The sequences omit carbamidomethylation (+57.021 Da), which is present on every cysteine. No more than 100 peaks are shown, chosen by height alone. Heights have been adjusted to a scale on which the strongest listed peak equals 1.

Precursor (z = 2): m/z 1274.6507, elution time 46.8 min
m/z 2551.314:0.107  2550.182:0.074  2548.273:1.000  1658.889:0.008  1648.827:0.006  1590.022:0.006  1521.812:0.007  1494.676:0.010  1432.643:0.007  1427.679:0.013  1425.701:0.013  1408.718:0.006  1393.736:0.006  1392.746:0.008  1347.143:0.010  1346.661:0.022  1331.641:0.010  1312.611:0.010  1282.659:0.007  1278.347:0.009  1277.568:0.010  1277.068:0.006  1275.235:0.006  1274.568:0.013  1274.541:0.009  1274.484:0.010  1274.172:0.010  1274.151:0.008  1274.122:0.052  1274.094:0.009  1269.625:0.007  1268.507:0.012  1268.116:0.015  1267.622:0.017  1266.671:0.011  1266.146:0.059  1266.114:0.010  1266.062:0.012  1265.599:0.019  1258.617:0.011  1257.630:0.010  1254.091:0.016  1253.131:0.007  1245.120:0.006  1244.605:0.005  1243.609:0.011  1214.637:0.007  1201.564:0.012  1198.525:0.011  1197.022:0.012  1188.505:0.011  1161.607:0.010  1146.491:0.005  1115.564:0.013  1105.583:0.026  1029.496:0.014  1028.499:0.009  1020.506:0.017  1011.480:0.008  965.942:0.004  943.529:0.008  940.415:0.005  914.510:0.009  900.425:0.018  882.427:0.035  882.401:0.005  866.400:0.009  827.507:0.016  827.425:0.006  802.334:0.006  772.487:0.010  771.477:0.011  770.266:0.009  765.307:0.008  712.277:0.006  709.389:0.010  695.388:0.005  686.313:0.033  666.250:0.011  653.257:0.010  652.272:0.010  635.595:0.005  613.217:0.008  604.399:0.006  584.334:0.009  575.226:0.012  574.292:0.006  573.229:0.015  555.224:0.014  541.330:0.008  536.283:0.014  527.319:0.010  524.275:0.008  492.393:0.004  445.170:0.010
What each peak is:
mz,ion
445.170,b(4)
555.224,b(5)-H2O
573.229,b(5)
686.313,b(6)
827.507,y(8)
882.427,b(8)-H2O
900.425,b(8)
1011.480,b(9)-NH3
1028.499,b(9)
1105.583,y(10)
1243.609,b(11)
1244.605,b(11) iso1
1266.146,p-NH3²⁺
1312.611,b(12)-H2O
1392.746,y(13)
1425.701,b(13)-H2O
Putative peptide: NNSEQITLQQSSIYDGPATQLIK
Assignment confidence: highly likely, 90%
Molecular formula: C109H178N30O40 | Theoretical neutral mass: 2547.2817 Da | Mass error: +2.0 ppm | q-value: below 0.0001 | Protein: Thiol-activated cytolysin (D1632_04090, A0A3M7LEM4) | Protein positions: 27-49 | Measured neutral mass: 2547.287 Da

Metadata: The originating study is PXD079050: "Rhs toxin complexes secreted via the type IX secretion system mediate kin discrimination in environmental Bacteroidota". The material is from Chryseobacterium nematophagum. Sample details: material: culture supernatant (secreted proteins); time: overnight culture; extract: TCA precipitation. Digestion enzyme: trypsin. What were the spectra measured on? timsTOF HT.